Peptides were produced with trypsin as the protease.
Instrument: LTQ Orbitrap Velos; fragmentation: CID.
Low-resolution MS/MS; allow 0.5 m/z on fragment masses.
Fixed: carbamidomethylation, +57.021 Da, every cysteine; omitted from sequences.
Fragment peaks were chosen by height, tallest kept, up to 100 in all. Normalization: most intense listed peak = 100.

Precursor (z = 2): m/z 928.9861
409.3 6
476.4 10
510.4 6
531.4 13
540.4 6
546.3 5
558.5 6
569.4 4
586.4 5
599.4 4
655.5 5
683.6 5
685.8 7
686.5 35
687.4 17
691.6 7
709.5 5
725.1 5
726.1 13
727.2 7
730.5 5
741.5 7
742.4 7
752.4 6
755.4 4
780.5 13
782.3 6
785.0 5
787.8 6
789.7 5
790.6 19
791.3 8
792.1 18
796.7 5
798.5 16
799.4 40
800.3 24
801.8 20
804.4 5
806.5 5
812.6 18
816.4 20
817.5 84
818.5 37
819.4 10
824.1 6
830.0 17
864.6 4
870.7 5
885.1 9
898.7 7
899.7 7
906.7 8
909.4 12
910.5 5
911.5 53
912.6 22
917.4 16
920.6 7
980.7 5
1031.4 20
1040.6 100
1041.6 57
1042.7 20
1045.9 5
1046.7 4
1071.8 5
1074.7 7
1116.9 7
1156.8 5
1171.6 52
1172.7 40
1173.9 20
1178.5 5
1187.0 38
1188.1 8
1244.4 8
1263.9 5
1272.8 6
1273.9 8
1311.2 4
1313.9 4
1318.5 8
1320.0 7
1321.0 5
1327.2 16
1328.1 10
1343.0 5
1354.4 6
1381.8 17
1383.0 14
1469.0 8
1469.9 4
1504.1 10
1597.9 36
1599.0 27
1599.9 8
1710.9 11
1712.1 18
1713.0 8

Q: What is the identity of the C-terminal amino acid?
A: That is lysine (K).

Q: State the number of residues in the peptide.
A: 16 residues in total.

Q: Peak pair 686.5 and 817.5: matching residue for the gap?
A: A gap of 131.0 fits methionine (M), residue mass 131.0.

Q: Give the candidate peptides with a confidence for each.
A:
  MENRPLALDMPLSELK (0.99)

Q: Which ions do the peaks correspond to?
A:
  476.4 y4
  531.4 b4
  686.5 y6
  687.4 y6 iso1
  741.5 b6
  799.4 y14^2 or b14^2
  812.6 b7
  817.5 y7
  818.5 y7 iso1
  1040.6 b9
  1041.6 b9 iso1
  1171.6 b10
  1172.7 b10 iso1
  1381.8 b12
  1383.0 b12 iso1
  1597.9 b14
  1599.0 b14 iso1
  1710.9 b15